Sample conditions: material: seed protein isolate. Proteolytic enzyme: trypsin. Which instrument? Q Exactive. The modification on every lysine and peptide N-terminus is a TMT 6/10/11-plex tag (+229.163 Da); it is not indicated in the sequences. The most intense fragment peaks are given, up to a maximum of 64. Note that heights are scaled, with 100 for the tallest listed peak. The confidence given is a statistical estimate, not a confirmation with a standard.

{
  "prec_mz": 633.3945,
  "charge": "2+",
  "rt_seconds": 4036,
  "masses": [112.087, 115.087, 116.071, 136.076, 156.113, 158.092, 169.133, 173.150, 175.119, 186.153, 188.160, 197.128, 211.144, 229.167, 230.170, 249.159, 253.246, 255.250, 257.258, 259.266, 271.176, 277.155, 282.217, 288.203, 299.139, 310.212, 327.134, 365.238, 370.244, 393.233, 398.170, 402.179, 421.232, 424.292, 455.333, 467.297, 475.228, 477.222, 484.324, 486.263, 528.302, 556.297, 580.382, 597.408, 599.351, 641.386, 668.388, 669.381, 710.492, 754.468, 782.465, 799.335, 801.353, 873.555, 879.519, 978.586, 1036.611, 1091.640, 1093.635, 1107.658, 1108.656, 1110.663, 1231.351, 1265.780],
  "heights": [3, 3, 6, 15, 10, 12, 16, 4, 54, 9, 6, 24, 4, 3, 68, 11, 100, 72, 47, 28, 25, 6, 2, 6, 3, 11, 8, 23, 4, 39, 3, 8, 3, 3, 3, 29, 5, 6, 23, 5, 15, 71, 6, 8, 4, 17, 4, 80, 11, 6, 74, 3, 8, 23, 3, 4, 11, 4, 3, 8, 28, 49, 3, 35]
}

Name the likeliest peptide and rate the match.
YYILPVIR (prob. 99%)

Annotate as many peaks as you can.
112.09 R-NH3 immonium
136.08 Y immonium
158.09 y1-NH3+
169.13 int(PV-CO)
175.12 y1+
197.13 int(PV)
211.14 int(LP)
230.17 intact tag
249.16 int(YI-CO)
271.18 y2-NH3+
277.16 int(YI)
288.20 y2+
310.21 int(LPV)
365.24 a1+
370.24 y3-NH3+
393.23 b1+
467.30 y4-NH3+
484.32 y4+
528.30 a2+
556.30 b2+
580.38 y5-NH3+
597.41 y5+
641.39 a3+
669.38 b3+
710.49 y6+
754.47 a4+
782.47 b4+
873.56 y7+
879.52 b5+
978.59 b6+
1265.78 precursor+

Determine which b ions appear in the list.
b1, b2, b3, b4, b5 and b6.

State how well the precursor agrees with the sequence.
Expected m/z 633.3946; deviation -0.1 ppm.

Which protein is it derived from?
Uncharacterized protein (KIW84_013360, A0A9D5BK51, Pisum sativum), residues 40 to 47; number of other genes with the same peptide: 1.

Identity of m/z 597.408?
What appears at m/z 597.408 is y5+, namely the last 5 residues (LPVIR), charge 1+.